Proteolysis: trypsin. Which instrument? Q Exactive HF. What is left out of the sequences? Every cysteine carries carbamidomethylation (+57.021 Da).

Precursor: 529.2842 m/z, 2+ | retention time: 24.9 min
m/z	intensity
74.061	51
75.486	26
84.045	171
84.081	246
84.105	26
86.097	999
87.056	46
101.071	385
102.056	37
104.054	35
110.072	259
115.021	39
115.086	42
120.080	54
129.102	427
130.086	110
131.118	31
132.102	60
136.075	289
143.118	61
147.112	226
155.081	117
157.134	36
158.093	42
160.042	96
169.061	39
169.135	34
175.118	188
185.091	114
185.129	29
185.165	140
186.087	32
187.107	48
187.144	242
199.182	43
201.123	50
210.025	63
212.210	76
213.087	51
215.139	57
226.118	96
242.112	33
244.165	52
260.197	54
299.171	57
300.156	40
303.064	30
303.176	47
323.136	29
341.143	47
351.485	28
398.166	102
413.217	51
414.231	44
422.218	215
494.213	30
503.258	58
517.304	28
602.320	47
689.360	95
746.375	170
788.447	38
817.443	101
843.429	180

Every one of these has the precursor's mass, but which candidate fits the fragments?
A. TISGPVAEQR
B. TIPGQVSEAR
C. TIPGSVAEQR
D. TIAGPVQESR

Option C, TIPGSVAEQR.

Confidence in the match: 99%
Fragment matches: 86.097 = imm L/I, 101.071 = imm Q, 187.144 = a2+, 422.218 = y8++, 175.118 = y1+, 843.429 = y8+, 84.045 = imm E-H2O, 746.375 = y7+, 689.360 = y6+, 503.258 = y4+, 215.139 = b2+, 74.061 = a1+, 413.217 = y8-H2O++, 303.176 = y2+, 602.320 = y5+, 158.093 = y1-NH3+, 300.156 = VAE internal, 102.056 = imm E, 242.112 = PGS internal